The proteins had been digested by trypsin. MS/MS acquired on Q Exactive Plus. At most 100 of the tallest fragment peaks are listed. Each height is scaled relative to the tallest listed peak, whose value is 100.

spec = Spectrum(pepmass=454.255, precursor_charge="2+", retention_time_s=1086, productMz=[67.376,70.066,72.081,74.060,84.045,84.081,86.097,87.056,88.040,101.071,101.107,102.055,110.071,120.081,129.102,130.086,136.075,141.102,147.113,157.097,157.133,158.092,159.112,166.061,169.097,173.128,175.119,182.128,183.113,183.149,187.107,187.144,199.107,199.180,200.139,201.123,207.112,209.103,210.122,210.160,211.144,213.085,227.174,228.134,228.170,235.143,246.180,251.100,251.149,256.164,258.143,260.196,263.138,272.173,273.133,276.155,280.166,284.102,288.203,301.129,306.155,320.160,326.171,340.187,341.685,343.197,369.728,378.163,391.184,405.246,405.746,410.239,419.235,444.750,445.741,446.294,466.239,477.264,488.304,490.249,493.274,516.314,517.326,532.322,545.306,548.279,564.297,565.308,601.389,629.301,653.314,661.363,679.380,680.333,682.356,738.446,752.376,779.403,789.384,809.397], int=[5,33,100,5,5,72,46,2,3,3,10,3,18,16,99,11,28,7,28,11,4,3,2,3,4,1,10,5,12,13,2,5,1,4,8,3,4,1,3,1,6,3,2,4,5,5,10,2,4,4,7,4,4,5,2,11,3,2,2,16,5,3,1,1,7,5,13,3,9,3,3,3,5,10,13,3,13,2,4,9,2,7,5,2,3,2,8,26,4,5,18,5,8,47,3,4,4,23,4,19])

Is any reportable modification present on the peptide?
No, none.

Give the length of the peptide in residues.
Its length is 8 residues.

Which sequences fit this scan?
KVDVGSFR
Chance of being right: 0.99

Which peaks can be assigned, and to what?
immonium V at 72.081, immonium K-NH3 at 84.081, y6 at 680.333, y5 at 565.308, y7 at 779.403, immonium F at 120.081, y4 at 466.239, precursor-NH3(2+) at 445.741, a1 at 101.107, y1 at 175.119, b2-NH3 at 211.144, b2 at 228.170, b3 at 343.197, immonium D at 88.040, y1-NH3 at 158.092, y5-NH3 at 548.279, b2-H2O at 210.160, b3-NH3 at 326.171